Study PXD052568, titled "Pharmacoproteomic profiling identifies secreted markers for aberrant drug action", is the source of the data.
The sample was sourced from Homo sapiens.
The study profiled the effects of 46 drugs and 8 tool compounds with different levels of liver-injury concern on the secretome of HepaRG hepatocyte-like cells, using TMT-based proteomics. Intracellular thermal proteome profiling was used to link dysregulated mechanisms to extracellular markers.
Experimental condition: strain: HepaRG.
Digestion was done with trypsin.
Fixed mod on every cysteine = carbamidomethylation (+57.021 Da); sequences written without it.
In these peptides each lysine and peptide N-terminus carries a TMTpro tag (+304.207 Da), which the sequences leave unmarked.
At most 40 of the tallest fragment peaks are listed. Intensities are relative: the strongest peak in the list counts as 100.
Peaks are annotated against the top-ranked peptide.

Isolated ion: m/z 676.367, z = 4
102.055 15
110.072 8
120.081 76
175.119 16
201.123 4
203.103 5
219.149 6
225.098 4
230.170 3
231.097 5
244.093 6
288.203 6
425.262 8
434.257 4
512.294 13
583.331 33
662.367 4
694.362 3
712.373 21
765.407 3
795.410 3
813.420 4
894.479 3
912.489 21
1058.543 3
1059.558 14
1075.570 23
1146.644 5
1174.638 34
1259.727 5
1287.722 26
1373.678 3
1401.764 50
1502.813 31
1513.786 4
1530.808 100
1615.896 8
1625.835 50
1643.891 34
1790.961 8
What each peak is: 175.12 is y1 +R, 288.20 is y2 +L, 425.26 is y3 +H, 512.29 is y4 +S, 583.33 is y5 +A, 712.37 is y6 +E, 813.42 is y7 +T, 912.49 is y8 +V, 1059.56 is y9 +F, 434.26 is b1 +E, 662.37 is b3 +ID, 1075.57 is b6 +RQE, 1174.64 is b7 +V, 1287.72 is b8 +I, 1401.76 is b9 +N, 1530.81 is b10 +E, 1643.89 is b11 +L, 1790.96 is b12 +F, 694.36 is y6-18, 795.41 is y7-18, 894.48 is y8-18, 1058.54 is b6-17, 1513.79 is b10-17, 1146.64 is a7, 1259.73 is a8, 1502.81 is a10, 1615.90 is a11, 201.12 is int(VT), 203.10 is int(TE-28), 225.10 is int(SH), 231.10 is int(TE), 244.09 is int(NE), 102.06 is E immonium, 110.07 is H immonium, 120.08 is F immonium
What it could be:
1. EIDRQEVINELFVTEASHLR - 99%
Calculated mass: 2701.4360 Da; Share of listed intensity explained: 90%; Bonds covered: 16 of 19; Source protein: Rho guanine nucleotide exchange factor 11 (ARHGEF11, O15085); Location: 732-751; Precursor neutral mass: 2701.439 Da